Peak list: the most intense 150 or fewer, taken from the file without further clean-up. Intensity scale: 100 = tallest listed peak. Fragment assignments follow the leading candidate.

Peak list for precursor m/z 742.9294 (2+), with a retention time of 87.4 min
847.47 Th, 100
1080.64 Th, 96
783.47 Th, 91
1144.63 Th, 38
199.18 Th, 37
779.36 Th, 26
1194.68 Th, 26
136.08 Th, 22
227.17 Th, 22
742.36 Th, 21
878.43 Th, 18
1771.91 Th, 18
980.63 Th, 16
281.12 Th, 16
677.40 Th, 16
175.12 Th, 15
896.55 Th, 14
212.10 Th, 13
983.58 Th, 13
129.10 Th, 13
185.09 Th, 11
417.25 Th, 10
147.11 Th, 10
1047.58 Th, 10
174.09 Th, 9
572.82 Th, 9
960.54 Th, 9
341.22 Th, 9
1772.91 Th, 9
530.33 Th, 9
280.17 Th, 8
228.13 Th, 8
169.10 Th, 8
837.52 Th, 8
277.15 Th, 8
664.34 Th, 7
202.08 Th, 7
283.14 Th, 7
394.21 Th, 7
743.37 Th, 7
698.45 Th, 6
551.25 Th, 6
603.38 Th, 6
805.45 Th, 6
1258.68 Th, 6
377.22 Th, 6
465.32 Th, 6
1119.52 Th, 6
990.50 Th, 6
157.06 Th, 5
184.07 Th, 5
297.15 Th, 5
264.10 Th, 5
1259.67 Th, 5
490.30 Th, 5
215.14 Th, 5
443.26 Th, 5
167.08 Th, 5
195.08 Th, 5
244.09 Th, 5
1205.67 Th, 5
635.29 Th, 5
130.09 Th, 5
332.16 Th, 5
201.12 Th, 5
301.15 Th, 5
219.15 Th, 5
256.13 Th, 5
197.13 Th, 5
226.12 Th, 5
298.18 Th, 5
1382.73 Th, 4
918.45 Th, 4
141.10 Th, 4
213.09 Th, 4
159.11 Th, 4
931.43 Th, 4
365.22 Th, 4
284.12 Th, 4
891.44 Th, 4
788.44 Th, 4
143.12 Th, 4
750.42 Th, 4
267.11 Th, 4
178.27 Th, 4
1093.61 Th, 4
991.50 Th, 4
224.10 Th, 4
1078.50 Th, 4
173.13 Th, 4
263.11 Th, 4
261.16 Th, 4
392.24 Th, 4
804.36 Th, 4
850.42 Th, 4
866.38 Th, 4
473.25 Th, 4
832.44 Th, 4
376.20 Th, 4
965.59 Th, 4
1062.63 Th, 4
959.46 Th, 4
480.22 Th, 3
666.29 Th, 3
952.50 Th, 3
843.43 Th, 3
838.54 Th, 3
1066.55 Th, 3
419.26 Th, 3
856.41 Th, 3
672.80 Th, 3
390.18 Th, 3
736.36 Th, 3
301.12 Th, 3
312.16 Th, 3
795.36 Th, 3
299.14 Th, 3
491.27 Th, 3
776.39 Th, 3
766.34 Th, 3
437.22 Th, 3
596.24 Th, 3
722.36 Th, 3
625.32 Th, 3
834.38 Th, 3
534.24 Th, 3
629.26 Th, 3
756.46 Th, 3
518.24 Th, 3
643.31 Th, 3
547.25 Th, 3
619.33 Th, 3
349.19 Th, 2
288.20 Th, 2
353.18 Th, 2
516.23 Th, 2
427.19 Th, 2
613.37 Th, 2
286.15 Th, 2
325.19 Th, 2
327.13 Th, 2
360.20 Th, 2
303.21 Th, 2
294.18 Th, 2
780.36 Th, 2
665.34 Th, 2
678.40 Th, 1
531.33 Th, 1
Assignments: 175.12 -> y1 +R; 288.20 -> y2 +I; 490.30 -> y4 +TT; 603.38 -> y5 +L; 750.42 -> y6 +M[Oxidation]; 847.47 -> y7 +P; 1047.58 -> y9 +SL; 1144.63 -> y10 +P; 572.82 -> y10^2+; 1258.68 -> y11 +N; 227.17 -> b2 +LI; 341.22 -> b3 +N; 783.47 -> y7-CH4SO; 896.55 -> y8-CH4SO; 983.58 -> y9-CH4SO; 1080.64 -> y10-CH4SO; 1194.68 -> y11-CH4SO; 199.18 -> a2; 280.17 -> int PSL-H2O; 281.12 -> int NPS-H2O; 298.18 -> int PSL; 299.14 -> int NPS
Proposed sequence: LINPSLPM[Oxidation]LTTIR
Est. probability: 99%
Precursor mass error: +0.7 ppm
Bond coverage: 9 of 12
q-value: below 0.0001
Order taken from the database: S5-L6

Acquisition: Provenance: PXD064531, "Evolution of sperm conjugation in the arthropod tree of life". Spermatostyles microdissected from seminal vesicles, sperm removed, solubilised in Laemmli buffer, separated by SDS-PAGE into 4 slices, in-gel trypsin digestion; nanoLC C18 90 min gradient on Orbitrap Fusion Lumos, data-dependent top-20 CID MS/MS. Cleavage enzyme: trypsin. Acquired on Orbitrap Fusion Lumos.